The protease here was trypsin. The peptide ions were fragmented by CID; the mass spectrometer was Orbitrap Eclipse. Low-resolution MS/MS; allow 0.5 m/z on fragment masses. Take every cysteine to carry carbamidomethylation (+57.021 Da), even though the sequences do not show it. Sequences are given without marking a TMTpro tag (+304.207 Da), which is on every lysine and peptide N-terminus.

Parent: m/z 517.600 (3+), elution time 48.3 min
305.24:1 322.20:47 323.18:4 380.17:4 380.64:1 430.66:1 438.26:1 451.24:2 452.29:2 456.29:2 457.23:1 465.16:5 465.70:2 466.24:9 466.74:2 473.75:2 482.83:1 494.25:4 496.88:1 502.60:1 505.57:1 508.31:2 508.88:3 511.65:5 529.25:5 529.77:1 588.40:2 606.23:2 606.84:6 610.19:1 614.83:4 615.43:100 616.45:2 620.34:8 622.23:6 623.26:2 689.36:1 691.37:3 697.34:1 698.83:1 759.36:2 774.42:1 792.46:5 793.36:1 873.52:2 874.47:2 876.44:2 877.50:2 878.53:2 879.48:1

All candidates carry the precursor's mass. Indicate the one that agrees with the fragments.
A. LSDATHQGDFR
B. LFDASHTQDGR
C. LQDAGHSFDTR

A - LSDATHQGDFR. b and y ions matched in the spectrum: 14 for A, 0 for B and 0 for C.

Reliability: 0.99
Explained peaks: y2 (322.20), y4 (494.25), y5 (622.23), y6++ (380.17), y8++ (466.24), b3 (620.34), b4 (691.37), b5 (792.46), b6++ (465.16), b7++ (529.25), b9++ (615.43), b6-H2O++ (456.29), p-H2O+++ (511.65), y5 isotope (623.26), b5 isotope (793.36)